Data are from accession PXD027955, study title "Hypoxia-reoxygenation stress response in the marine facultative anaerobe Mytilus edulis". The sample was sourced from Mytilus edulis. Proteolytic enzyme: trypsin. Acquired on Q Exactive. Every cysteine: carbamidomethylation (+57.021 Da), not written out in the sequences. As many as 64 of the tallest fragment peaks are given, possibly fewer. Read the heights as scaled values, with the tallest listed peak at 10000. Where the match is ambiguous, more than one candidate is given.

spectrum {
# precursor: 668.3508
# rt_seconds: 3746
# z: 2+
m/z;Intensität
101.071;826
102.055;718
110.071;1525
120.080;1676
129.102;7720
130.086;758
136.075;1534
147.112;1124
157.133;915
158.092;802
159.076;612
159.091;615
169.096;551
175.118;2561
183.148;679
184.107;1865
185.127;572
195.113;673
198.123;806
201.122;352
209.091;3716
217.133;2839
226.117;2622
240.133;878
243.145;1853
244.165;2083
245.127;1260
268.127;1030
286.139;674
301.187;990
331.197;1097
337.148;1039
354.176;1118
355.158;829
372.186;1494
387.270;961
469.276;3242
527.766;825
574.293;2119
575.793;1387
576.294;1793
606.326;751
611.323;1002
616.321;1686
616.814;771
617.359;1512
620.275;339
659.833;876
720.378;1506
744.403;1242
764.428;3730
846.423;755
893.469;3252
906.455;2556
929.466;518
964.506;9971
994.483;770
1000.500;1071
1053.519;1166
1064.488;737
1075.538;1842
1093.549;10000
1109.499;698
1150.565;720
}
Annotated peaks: 175.118 = y1, 387.270 = y3, 617.359 = y5, 764.428 = y6, 893.469 = y7, 964.506 = y8, 1093.549 = y9, 611.323 = y10^2+, 243.145 = b2, 372.186 = b3, 158.092 = y1-NH3, 1075.538 = y9-H2O, 226.117 = b2-NH3, 354.176 = b3-H2O, 355.158 = b3-NH3, 659.833 = p-NH3^2+, 102.055 = imm. E, 120.080 = imm. F
Shortlist:
1. NKEAEFTELVR: high
Modifications: none
Elemental formula: C58H94N16O20
Precursor error: +3.0 ppm
Explained intensity: 43%
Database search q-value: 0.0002